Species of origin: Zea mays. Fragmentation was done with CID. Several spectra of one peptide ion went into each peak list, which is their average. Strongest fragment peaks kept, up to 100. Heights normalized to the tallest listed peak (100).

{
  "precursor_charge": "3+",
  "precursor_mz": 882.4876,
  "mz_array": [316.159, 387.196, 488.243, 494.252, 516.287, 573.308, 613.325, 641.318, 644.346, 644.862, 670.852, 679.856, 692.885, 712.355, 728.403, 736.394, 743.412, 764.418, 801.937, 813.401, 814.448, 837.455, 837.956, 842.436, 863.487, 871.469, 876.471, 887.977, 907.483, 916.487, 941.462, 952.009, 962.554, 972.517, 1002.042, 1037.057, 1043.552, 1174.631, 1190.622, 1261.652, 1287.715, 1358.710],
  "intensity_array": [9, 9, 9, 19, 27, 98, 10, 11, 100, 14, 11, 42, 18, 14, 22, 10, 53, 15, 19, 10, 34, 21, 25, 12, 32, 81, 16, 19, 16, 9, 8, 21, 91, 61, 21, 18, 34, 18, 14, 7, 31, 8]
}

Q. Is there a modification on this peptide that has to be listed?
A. No.

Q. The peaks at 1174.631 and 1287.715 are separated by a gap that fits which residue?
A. The distance between the peaks is 113.084, which fits the residue mass of leucine or isoleucine (L/I), 113.084.

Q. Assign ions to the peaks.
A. [(644.346, "y6"), (573.308, "y5"), (962.554, "b9"), (871.469, "y9"), (972.517, "y10"), (743.412, "y7"), (679.856, "y14++"), (1043.552, "y11"), (814.448, "y8"), (863.487, "b8"), (1287.715, "b12"), (516.287, "y4"), (837.956, "b16++ iso1"), (728.403, "b14++"), (952.009, "b19++"), (837.455, "b16++"), (801.937, "b15++"), (494.252, "int PDLPA"), (887.977, "b17++"), (692.885, "b13++"), (1174.631, "b11"), (1037.057, "b21++"), (876.471, "p-H2O+++"), (907.483, "b18-H2O++"), (764.418, "b7"), (1190.622, "y12"), (842.436, "y17++"), (670.852, "y14-H2O++"), (641.318, "int PDLPAF"), (736.394, "y15++"), (387.196, "int PAFA"), (316.159, "int PAF"), (488.243, "int PAFAT"), (916.487, "b18++"), (1358.710, "y14"), (1261.652, "y13")]

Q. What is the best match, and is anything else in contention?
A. IIDITHAVVPDLPAFATGAVAGPMLR [99%]

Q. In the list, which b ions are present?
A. b7, b8, b9, b11, b12, b13, b14, b15, b16, b17, b18, b19 and b21.

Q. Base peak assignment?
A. Assignment for m/z 644.346: y6, i.e. the last 6 residues (AGPMLR), charge 1+.